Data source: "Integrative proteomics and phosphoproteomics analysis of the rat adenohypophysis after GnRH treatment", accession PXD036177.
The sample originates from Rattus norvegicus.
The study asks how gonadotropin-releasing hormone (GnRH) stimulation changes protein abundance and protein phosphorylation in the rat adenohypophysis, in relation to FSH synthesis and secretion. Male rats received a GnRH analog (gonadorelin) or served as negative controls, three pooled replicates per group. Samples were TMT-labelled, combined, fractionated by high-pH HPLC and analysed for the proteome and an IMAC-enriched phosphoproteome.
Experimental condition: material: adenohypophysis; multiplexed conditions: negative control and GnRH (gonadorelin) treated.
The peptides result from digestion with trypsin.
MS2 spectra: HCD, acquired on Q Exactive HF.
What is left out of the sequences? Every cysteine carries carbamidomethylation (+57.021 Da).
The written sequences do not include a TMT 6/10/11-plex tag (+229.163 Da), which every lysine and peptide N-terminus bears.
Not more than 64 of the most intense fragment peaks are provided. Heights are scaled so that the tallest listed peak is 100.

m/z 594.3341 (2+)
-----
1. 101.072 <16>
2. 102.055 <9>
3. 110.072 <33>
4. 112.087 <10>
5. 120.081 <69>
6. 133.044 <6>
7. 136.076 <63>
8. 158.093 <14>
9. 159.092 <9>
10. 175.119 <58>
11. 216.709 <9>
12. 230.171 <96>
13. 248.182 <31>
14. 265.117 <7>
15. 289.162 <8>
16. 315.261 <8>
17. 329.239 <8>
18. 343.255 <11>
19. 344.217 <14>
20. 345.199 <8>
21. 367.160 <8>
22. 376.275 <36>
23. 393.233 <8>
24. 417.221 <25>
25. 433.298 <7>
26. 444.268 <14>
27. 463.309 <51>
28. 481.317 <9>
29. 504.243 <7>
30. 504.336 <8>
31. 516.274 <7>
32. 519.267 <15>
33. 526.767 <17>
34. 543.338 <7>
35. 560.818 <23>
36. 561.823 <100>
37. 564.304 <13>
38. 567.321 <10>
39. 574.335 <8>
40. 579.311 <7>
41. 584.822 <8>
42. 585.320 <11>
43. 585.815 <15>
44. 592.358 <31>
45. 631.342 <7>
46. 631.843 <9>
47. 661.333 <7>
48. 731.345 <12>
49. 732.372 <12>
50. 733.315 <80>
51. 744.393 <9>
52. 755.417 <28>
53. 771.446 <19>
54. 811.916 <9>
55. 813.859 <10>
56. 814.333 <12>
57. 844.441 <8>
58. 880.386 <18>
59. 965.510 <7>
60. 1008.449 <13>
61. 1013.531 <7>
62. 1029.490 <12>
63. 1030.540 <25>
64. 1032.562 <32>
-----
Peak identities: 175.119: y1 +R | 289.162: y2 +N | 417.221: y3 +Q | 744.393: y6 +VID | 329.239: b1 +V | 444.268: b2 +D | 543.338: b3 +V | 771.446: b5 +ID | 158.093: y1-NH3 | 585.815: parent-NH3++ | 101.072: immonium Q | 112.087: immonium R-NH3 | 230.171: cleaved tag
Best candidate: VDVIDQNR
Confidence: very strong, 98%
Not ruled out: nothing close
Formula: C47[13C]4H87N14[15N]O17
Monoisotopic mass: 1186.6509 Da
Precursor mass error: +2.3 ppm
Explained intensity: 23%
Cleavage: one end was not made by the enzyme
Order not fixed by the main ion series: I4-D5